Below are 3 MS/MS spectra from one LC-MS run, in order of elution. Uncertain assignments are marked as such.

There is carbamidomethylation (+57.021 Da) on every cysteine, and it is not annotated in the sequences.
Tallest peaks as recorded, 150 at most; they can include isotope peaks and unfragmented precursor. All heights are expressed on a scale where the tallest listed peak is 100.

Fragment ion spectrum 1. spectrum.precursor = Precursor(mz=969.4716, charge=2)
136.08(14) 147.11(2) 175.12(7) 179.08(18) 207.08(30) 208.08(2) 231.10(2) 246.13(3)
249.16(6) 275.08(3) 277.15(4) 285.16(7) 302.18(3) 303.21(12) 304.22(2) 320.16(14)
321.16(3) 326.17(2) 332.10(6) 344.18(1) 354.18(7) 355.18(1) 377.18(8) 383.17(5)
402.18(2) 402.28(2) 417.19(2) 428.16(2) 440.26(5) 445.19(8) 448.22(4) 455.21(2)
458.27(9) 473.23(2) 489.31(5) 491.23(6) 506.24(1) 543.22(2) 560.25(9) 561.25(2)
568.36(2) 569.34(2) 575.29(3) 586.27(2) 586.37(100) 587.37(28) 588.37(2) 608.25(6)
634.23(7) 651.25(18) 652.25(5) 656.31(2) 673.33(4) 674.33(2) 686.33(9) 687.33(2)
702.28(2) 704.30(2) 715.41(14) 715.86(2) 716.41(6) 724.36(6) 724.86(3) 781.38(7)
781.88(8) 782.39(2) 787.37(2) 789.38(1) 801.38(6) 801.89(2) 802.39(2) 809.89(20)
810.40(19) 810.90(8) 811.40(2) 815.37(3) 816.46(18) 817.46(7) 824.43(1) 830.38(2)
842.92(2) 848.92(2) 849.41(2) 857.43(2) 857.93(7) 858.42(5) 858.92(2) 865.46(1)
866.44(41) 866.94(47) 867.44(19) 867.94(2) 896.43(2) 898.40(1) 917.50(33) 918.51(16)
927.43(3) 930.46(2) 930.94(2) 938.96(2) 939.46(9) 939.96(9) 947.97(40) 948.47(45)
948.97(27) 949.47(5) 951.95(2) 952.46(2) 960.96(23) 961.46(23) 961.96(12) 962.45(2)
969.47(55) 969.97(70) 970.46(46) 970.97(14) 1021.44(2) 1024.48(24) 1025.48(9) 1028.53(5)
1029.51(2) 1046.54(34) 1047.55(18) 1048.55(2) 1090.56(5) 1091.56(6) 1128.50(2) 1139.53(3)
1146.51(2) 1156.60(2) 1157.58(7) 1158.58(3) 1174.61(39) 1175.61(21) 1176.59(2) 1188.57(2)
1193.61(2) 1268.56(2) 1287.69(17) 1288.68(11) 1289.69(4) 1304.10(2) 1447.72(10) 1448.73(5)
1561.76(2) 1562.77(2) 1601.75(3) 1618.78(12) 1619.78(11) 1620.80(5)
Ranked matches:
* [+43.0058]-YLGNCLQETTEPSVRK (confidence 85%)
Precursor neutral mass: 1936.929 Da
Annotation: 147.11 is y1 +K, 303.21 is y2 +R, 402.28 is y3 +V, 489.31 is y4 +S, 586.37 is y5 +P, 715.41 is y6 +E, 816.46 is y7 +T, 917.50 is y8 +T, 1046.54 is y9 +E, 1174.61 is y10 +Q, 1287.69 is y11 +L, 1447.72 is y12 +C, 724.36 is y12^2, 1561.76 is y13 +N, 781.38 is y13^2, 1618.78 is y14 +G, 809.89 is y14^2, 866.44 is y15^2 +L, 207.08 is b1 +[+43.0058]-Y, 320.16 is b2 +L, 377.18 is b3 +G, 491.23 is b4 +N, 651.25 is b5 +C, 1021.44 is b8 +LQE, 568.36 is y5-18, 569.34 is y5-17, 1028.53 is y9-18, 1029.51 is y9-17, 1156.60 is y10-18, 1157.58 is y10-17, 715.86 is y12-17^2, 1601.75 is y14-17, 801.38 is y14-17^2, 857.43 is y15-18^2, 857.93 is y15-17^2, 634.23 is b5-17, 179.08 is a1, 960.96 is p-17^2, 969.47 is p^2, 231.10 is internal ET, 275.08 is internal NC, 285.16 is internal LGN, 332.10 is internal GNC, 402.18 is internal CLQ, 440.26 is internal PSVR, 445.19 is internal LGNC, 136.08 is Imm-Y, 208.08 is b1 M+1, 304.22 is y2 M+1, 321.16 is b2 M+1, 587.37 is y5 M+1, 588.37 is y5 M+2, 652.25 is b5 M+1, 716.41 is y6 M+1, 724.86 is y12^2 M+1, 781.88 is y13^2 M+1, 782.39 is y13^2 M+2, 801.89 is y14-17^2 M+1, 802.39 is y14-17^2 M+2, 810.40 is y14^2 M+1, 810.90 is y14^2 M+2, 811.40 is y14^2 M+3, 858.42 is y15-17^2 M+1, 858.92 is y15-17^2 M+2, 866.94 is y15^2 M+1, 867.44 is y15^2 M+2, 867.94 is y15^2 M+3, 918.51 is y8 M+1, 961.46 is p-17^2 M+1, 961.96 is p-17^2 M+2, 969.97 is p^2 M+1, 1047.55 is y9 M+1, 1048.55 is y9 M+2, 1158.58 is y10-17 M+1, 1175.61 is y10 M+1, 1288.68 is y11 M+1, 1289.69 is y11 M+2, 1448.73 is y12 M+1, 1562.77 is y13 M+1, 1619.78 is y14 M+1, 1620.80 is y14 M+2

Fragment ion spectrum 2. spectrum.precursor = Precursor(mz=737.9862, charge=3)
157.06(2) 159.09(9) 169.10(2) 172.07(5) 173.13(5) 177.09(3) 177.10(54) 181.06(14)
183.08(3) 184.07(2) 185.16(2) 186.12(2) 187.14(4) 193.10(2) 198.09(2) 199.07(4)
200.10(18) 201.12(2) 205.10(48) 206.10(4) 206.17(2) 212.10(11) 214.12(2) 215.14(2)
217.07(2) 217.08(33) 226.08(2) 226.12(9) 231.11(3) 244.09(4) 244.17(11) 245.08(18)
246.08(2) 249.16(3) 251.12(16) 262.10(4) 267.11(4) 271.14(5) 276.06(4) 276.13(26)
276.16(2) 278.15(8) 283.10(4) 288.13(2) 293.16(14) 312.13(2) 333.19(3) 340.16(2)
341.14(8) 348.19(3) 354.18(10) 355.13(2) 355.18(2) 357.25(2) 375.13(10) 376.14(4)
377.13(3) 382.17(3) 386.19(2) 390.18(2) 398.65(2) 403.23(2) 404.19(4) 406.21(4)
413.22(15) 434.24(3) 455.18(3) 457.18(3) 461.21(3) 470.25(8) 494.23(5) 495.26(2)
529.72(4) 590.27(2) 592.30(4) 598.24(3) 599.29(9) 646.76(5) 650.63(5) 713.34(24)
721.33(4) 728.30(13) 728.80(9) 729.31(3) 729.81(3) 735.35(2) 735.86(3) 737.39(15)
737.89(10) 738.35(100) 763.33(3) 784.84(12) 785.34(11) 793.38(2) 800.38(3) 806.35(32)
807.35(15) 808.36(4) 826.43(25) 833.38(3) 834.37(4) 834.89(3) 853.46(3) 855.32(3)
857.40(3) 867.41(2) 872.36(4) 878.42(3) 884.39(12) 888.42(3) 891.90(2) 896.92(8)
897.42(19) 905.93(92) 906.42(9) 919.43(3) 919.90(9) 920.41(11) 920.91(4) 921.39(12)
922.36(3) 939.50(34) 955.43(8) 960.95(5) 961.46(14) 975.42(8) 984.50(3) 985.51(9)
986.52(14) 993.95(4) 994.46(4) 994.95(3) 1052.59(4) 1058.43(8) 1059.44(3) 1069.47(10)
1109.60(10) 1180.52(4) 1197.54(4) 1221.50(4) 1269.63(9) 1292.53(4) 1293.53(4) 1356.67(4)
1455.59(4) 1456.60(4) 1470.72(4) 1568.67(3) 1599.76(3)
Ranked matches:
* DEQGNVLYAYHDPCDTWK picked at isotope +1 (confidence 98%)
Precursor neutral mass: 2210.937 Da (M+1 peak)
Annotation: 333.19 is y2 +WK, 434.24 is y3 +T, 806.35 is y6 +PCD, 921.39 is y7 +D, 1058.43 is y8 +H, 529.72 is y8^2, 1221.50 is y9 +Y, 1292.53 is y10 +A, 646.76 is y10^2, 1455.59 is y11 +Y, 728.30 is y11^2, 1568.67 is y12 +L, 784.84 is y12^2, 834.37 is y13^2 +V, 919.90 is y15^2 +GN, 245.08 is b2 +DE, 975.42 is y16-17^2, 355.13 is b3-18, 217.08 is a2, 271.14 is internal GNV, 348.19 is internal LYA, 159.09 is Imm-W, 246.08 is b2 M+1, 728.80 is y11^2 M+1, 785.34 is y12^2 M+1, 807.35 is y6 M+1, 808.36 is y6 M+2, 920.41 is y15^2 M+1, 920.91 is y15^2 M+2, 1059.44 is y8 M+1, 1293.53 is y10 M+1, 1456.60 is y11 M+1

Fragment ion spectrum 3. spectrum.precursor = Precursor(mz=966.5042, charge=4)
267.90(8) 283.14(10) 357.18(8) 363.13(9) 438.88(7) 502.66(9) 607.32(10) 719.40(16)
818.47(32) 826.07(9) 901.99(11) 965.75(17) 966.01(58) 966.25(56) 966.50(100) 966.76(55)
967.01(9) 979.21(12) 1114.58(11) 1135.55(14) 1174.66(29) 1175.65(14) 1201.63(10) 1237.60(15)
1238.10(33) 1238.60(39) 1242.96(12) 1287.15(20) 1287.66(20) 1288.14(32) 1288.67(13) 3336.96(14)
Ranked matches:
* MQFLGYHLNIAEVGARMEGLQDVIQDIVSEIKSR picked at isotope +3 (confidence 60%)
Precursor neutral mass: 3861.988 Da (M+3 peak)
Annotation: 719.40 is y6, 818.47 is y7 +V, 1237.60 is b22^2, 965.75 is p^4, 357.18 is internal LQD, 966.01 is p^4 M+1, 966.25 is p^4 M+2, 966.50 is p^4 M+3, 1238.10 is b22^2 M+1, 1238.60 is b22^2 M+2

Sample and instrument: Biological source: Nematostella vectensis. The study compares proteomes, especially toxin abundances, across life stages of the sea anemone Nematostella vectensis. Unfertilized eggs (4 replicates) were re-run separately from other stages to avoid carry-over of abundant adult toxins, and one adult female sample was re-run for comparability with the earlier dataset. Protein digestion was performed with trypsin. The spectra come from Q Exactive, and fragmentation was by HCD.